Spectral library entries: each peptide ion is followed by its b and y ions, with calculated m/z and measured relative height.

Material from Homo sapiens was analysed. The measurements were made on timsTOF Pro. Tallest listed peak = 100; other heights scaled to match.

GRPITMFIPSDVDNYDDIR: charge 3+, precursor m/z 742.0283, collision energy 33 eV
288.203   9 (y2)
328.681   11 (b6^2+)
402.215   11 (b7^2+)
403.230   9 (y3)
455.699   13 (y7^2+)
458.757   18 (b8^2+)
507.284   8 (b9^2+)
518.257   13 (y4)
525.314   11 (b5)
608.313   11 (b11^2+)
654.789   100 (y11^2+)
656.355   16 (b6)
681.320   4 (y5)
711.331   16 (y12^2+)
795.363   12 (y6)
803.423   66 (b7)
853.914   7 (b15^2+)
910.390   14 (y7)
911.427   3 (b16^2+)
916.507   73 (b8)
1009.458   12 (y8)
1013.560   3 (b9)
1025.483   5 (b18^2+)
1124.485   11 (y9)
1211.517   10 (y10)
1215.619   6 (b11)
1308.570   23 (y11)
1421.654   11 (y12)

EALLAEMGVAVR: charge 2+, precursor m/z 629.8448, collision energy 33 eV
314.171   44 (b3)
345.224   50 (y3)
501.314   67 (y5)
632.355   70 (y6)
761.397   6 (y7)
832.435   100 (y8)
945.519   43 (y9)

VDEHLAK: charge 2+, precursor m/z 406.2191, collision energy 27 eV
218.150   75 (y2)
331.234   60 (y3)
468.293   75 (y4)
481.204   47 (b4)
594.288   100 (b5)
597.336   44 (y5)
665.325   46 (b6)
712.362   64 (y6)

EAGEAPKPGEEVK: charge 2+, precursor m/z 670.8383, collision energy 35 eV
387.151   70 (b4)
458.188   45 (b5)
561.288   41 (y5)
658.341   100 (y6)
683.336   34 (b7)
786.436   47 (y7)
883.488   38 (y8)
954.525   36 (y9)
966.453   55 (b10)
1095.495   5 (b11)
1140.589   52 (y11)
1194.564   23 (b12)

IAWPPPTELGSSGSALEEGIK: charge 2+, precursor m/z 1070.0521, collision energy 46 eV
371.208   67 (b3)
446.261   62 (y4)
468.261   100 (b4)
565.313   7 (b5)
575.304   6 (y5)
662.366   76 (b6)
759.425   73 (y7)
846.457   48 (y8)
892.456   31 (b8)
903.478   31 (y9)
1005.540   15 (b9)
1077.542   34 (y11)
1134.564   43 (y12)
1477.738   31 (y15)
1574.791   13 (y16)
1671.844   12 (y17)

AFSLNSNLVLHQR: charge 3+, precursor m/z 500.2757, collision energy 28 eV
440.236   56 (y3)
533.272   30 (b5)
540.799   100 (y9^2+)
553.320   66 (y4)
640.857   59 (y11^2+)
652.389   51 (y5)
765.473   74 (y6)
879.516   54 (y7)
966.548   40 (y8)
1080.591   44 (y9)

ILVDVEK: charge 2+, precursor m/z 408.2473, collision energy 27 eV
276.155   41 (y2)
375.224   29 (y3)
490.251   72 (y4)
589.319   97 (y5)
702.403   100 (y6)

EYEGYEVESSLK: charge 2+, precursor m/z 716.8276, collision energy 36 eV
422.156   19 (b3)
479.177   58 (b4)
563.304   22 (y5)
662.372   23 (y6)
791.415   75 (y7)
954.478   44 (y8)
1011.499   100 (y9)
1140.542   30 (y10)
1303.605   49 (y11)